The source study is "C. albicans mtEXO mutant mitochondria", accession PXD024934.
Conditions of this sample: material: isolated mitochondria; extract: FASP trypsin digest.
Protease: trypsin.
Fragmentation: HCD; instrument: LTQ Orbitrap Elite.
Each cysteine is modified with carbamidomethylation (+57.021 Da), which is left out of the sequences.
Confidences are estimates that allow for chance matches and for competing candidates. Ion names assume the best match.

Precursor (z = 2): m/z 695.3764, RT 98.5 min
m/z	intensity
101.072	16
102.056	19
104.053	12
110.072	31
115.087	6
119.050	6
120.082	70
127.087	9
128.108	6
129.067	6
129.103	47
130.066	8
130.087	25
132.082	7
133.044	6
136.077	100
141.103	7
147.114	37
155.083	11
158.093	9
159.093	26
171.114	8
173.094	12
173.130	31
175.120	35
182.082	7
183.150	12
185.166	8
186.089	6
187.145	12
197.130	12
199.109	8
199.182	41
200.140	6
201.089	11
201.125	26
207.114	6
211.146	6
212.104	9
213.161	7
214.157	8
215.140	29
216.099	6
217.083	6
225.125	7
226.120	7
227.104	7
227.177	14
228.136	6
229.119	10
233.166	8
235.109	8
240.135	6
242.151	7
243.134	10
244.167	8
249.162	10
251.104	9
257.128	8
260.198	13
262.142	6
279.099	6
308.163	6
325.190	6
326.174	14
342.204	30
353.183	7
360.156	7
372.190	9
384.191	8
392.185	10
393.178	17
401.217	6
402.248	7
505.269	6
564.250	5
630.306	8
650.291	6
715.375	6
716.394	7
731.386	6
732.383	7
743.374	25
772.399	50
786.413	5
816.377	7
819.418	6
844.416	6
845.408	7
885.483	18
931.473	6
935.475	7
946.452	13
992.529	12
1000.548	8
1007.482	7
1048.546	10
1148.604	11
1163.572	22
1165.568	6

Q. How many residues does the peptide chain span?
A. Residue count: 12.

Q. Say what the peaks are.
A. y1+ 175.120, y3+ 401.217, y6+ 715.375, y7+ 772.399, y8+ 885.483, y9+ 1048.546, y10+ 1163.572, b2+ 227.177, b3+ 342.204, b4+ 505.269, y1-NH3+ 158.093, y3-NH3+ 384.191, a2+ 199.182, int. LNP 325.190, int. GSLN 372.190, int. IDY 392.185, immonium E 102.056, immonium Y 136.077

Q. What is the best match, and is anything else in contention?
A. LIDYIGSLNPER 0.99

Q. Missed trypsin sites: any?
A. Zero missed sites.

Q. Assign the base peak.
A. The annotation at m/z 136.077 is immonium Y, which stands for the immonium ion of tyrosine.